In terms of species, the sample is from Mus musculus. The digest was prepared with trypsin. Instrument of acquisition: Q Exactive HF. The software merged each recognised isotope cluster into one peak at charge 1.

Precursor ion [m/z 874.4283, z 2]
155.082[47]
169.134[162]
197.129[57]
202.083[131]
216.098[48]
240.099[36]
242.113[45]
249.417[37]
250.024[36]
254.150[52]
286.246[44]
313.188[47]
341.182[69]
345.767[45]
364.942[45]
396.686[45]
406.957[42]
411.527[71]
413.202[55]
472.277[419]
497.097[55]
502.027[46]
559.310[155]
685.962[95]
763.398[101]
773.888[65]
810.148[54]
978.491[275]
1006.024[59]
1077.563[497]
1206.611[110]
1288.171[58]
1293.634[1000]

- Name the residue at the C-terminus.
  Lysine, written K.

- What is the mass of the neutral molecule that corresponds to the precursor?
  From (m/z − 1.00728) × 2 we get 1746.842 Da.

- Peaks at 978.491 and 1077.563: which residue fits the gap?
  The gap equals 99.072 and corresponds to valine (V), which has a residue mass of 99.068.

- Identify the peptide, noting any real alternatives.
  NSGPVSEVNTGFSPEVK, almost certain

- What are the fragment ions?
  155.082: internal GP | 169.134: internal PV-CO | 197.129: internal PV | 202.083: b(2) | 216.098: internal NT | 242.113: internal SGP | 254.150: internal GPV | 341.182: internal SGPV | 413.202: internal PVSE | 472.277: y(4) | 559.310: y(5) | 763.398: y(7) | 773.888: y(15)²⁺ | 978.491: y(9) | 1077.563: y(10) | 1206.611: y(11) | 1293.634: y(12)